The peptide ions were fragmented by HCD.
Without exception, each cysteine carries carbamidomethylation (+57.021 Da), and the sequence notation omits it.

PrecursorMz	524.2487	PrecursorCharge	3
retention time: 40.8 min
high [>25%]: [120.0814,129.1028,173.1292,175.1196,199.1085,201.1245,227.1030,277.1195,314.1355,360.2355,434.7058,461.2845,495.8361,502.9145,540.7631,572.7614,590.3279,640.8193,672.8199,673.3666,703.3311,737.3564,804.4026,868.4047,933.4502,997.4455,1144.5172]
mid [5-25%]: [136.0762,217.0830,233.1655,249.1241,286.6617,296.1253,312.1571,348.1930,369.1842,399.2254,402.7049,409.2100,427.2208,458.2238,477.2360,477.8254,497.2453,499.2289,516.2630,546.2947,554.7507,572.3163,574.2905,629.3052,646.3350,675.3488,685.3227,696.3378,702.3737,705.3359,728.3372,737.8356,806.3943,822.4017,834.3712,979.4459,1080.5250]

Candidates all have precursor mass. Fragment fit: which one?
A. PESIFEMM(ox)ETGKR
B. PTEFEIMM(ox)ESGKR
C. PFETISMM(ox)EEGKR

Option: A; peptide: PESIFEMM(ox)ETGKR. Matched b and y ions by option: 20 for A, 3 for B and 2 for C.

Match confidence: 0.99
Marked peaks: a2 = 199.1085 | y5 = 590.3279 | b2 = 227.1030 | y9^2+ = 572.7614 | y4 = 461.2845 | y6 = 737.3564 | y6-CH4SO = 673.3666 | y11^2+ = 672.8199 | int SI-CO = 173.1292 | imm(F) = 120.0814 | y1 = 175.1196 | parent-CH4SO^3+ = 502.9145 | b3 = 314.1355 | y7-CH4SO = 804.4026 | b6 = 703.3311 | y3 = 360.2355 | y7 = 868.4047 | y11-CH4SO^2+ = 640.8193 | y9-CH4SO^2+ = 540.7631 | y9 = 1144.5172 | int FE = 277.1195 | y7^2+ = 434.7058 | int SI = 201.1245 | y8-CH4SO = 933.4502 | y8 = 997.4455 | y9-CH4SO = 1080.5250 | b4-H2O = 409.2100 | b3-H2O = 296.1253 | b4 = 427.2208 | y6^2+ = 369.1842 | b5 = 574.2905 | y10^2+ = 629.3052 | y8^2+ = 499.2289 | a4 = 399.2254 | b6-H2O = 685.3227 | y5-H2O = 572.3163 | int FE-CO = 249.1241 | y7-CH4SO^2+ = 402.7049 | int ESIF = 477.2360 | int SIF = 348.1930 | int ES = 217.0830 | y8-H2O = 979.4459 | b7 = 834.3712 | a5 = 546.2947 | y12-H2O^2+ = 728.3372 | y5-H2O^2+ = 286.6617